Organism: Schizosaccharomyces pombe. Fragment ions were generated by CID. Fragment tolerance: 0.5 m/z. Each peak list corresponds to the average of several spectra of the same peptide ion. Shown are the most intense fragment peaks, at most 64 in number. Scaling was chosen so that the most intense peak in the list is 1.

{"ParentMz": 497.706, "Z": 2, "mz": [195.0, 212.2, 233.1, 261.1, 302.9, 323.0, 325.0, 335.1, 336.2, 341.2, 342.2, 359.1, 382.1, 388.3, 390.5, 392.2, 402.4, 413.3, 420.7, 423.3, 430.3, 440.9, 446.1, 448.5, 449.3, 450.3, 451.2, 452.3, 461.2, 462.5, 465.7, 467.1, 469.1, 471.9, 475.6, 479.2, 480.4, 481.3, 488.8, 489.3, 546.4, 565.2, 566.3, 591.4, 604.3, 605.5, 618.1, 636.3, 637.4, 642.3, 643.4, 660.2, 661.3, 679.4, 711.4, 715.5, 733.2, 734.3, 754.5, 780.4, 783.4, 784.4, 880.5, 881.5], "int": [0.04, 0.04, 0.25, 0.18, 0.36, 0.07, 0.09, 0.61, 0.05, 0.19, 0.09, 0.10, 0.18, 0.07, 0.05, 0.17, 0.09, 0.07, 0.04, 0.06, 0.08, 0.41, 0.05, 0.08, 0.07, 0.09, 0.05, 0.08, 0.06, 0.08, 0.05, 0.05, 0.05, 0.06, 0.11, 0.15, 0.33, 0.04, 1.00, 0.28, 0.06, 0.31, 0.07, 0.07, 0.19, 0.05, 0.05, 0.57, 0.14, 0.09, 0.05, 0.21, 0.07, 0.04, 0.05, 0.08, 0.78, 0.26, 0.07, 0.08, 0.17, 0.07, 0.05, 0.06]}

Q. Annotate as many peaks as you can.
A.
335.1: y2 +C[Carbamidomethyl]R
450.3: y3 +D
565.2: y4 +D
636.3: y5 +A
783.4: y6 +F
392.2: y6++
440.9: y7++ +P
212.2: b2 +NP
359.1: b3 +F
430.3: b4 +A
660.2: b6 +DD
195.0: b2-NH3
341.2: b3-H2O
642.3: b6-H2O
488.8: precursor-H2O++
566.3: y4 M+1
637.4: y5 M+1
661.3: b6 M+1
784.4: y6 M+1

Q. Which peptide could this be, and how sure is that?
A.
1. NPFADDC[Carbamidomethyl]R (confidence 99%)

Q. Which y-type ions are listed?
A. y2, y3, y4, y5, y6 and y7.

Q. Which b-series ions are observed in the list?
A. b2, b3, b4 and b6.

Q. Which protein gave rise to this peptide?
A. Vacuolar protein sorting/targeting protein 10 (vps10, O42930), residues 825 to 832.

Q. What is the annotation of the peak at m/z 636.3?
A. The ion at m/z 636.3 is y5, corresponding to the last 5 residues (ADDCR), charge 1+.